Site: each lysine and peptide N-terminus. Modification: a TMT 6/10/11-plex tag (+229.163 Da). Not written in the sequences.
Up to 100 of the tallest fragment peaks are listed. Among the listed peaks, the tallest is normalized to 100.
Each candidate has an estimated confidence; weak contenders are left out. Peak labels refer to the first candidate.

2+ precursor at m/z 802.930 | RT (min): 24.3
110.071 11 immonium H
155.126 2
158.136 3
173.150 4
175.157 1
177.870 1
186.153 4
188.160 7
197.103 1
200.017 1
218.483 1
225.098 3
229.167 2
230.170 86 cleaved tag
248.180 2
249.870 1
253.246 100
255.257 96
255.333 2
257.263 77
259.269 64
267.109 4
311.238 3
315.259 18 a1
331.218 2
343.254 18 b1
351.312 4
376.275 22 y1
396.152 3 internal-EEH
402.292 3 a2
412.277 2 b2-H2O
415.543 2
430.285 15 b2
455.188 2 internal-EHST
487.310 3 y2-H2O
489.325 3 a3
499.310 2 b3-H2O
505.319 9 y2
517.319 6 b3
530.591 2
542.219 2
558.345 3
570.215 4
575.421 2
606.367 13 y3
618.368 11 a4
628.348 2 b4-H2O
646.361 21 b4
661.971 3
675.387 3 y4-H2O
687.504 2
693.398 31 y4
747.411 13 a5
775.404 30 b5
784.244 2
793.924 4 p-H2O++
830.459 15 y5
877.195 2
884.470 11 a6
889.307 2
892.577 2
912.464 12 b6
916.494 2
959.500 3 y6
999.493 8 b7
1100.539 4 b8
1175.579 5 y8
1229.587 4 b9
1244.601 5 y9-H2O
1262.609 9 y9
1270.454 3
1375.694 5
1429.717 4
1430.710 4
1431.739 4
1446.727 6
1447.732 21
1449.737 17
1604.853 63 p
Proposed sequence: LSSEEHSTEK (prob. 99%)
Chemical formula: C62[13C]8H115N15[15N]2O25
Monoisotopic mass: 1603.8459 Da
Share of listed intensity explained: 50%
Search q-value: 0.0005
Protein: Cupin type-1 domain-containing protein (KIW84_024656, A0A9D5BCZ9)
Protein positions: 31-40
Protein's organism: Pisum sativum
Specificity: one end was not made by the enzyme

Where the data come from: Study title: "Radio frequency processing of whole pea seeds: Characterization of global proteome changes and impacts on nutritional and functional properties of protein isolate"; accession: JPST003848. The sample material stems from Lathyrus oleraceus subsp. oleraceus. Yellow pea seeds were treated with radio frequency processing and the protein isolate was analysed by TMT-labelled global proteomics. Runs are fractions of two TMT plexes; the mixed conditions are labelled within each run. Experimental condition: material: seed protein isolate. The protease used was trypsin. Instrument: Q Exactive.